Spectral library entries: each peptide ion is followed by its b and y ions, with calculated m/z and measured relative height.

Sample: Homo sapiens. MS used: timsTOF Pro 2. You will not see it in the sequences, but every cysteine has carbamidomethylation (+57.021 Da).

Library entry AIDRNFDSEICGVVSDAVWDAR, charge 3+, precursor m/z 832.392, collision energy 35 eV
361.1830 314 y3
416.7010 607 y7(2+)
689.8065 656 b12(2+)
832.3909 705 y15(2+)
832.3948 999 y7
1020.4600 412 y18(2+)
1067.9967 206 b19(2+)
1161.5535 480 b10

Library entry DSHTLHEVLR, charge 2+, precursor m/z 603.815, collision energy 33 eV
387.2714 324 y3
441.1729 270 b4
516.3140 702 y4
554.2569 918 b5
653.3729 945 y5
766.4570 999 y6
867.5047 621 y7

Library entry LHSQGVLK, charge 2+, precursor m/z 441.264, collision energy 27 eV
251.1503 999 b2
260.1969 433 y2
338.1823 240 b3
416.2867 380 y4
466.2408 253 b4
523.2623 340 b5
544.3453 466 y5
622.3307 746 b6
631.3774 726 y6
735.4148 293 b7
768.4363 266 y7

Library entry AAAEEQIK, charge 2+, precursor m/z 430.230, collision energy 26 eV
260.1969 114 y2
388.2554 30 y3
517.2980 372 y4
600.2624 33 b6
646.3406 477 y5
717.3777 999 y6
788.4149 186 y7

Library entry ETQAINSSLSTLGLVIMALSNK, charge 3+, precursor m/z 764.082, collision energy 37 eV
261.1557 749 y2
348.1877 874 y3
359.1561 624 b3
388.7204 453 y7(2+)
430.1932 859 b4
438.2546 702 y8(2+)
461.2718 656 y4
532.3090 593 y5
543.2773 859 b5
663.3494 468 y6
776.4335 671 y7
831.3843 640 b8
875.5019 687 y8
944.4683 406 b9
988.5859 546 y9
1045.6074 999 y10
1158.6915 172 y11